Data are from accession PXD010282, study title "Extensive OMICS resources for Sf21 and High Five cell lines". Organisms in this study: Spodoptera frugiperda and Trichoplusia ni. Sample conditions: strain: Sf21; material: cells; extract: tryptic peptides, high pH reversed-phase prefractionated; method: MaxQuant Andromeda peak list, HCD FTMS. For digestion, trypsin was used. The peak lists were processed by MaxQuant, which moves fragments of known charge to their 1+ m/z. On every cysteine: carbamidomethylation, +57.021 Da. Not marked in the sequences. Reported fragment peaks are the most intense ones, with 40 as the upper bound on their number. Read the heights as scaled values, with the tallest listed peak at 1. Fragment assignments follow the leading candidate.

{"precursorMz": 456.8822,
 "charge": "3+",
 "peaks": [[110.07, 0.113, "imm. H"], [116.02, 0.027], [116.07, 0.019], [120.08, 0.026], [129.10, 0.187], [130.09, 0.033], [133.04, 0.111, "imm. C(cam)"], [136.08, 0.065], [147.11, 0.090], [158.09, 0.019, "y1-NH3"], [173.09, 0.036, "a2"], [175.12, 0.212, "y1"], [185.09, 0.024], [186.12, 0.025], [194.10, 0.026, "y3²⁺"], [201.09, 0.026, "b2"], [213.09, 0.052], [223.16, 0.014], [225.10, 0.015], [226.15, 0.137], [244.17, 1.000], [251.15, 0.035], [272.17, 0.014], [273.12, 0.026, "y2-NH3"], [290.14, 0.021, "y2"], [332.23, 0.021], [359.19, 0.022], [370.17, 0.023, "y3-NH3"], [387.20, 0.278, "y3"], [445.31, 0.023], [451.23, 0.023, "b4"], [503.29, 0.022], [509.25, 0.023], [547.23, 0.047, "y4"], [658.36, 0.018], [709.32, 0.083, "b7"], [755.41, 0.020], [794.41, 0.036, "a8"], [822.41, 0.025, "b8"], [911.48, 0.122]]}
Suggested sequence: AELHSGNLCPDR - firm, 99%
PTMs: only the fixed ones
Error: -0.3 ppm
Measured neutral mass: 1367.625 Da